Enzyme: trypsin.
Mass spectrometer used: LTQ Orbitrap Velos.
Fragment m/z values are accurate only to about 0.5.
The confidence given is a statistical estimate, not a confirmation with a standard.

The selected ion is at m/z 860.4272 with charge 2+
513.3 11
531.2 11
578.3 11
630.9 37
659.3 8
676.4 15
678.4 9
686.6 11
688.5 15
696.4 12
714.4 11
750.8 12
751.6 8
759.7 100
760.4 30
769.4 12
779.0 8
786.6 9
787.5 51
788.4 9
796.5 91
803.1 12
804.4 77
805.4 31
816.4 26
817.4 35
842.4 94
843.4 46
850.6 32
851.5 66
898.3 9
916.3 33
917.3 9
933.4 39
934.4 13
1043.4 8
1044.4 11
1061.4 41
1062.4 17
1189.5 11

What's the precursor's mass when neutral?
1718.840 Da. Working: subtract the proton mass 1.00728 from the m/z, then multiply by 2.

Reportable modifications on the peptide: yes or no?
No, none.

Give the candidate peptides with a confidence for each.
GASEDAKQEPEQFRK - probable, 90%

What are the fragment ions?
- 796.5: y13 2+
- 804.4: y6
- 851.5: prec-H2O 2+
- 1061.4: y8
- 933.4: y7
- 630.9: y10 2+
- 916.3: b9
- 805.4: y6 isotope
- 1062.4: y8 isotope
- 688.5: y11 2+
- 934.4: y7 isotope
- 769.4: b8-H2O
- 513.3: b6-H2O
- 578.3: y4
- 531.2: b6
- 1189.5: y9
- 917.3: b9 isotope
- 898.3: b9-H2O
- 659.3: b7
- 1043.4: y8-H2O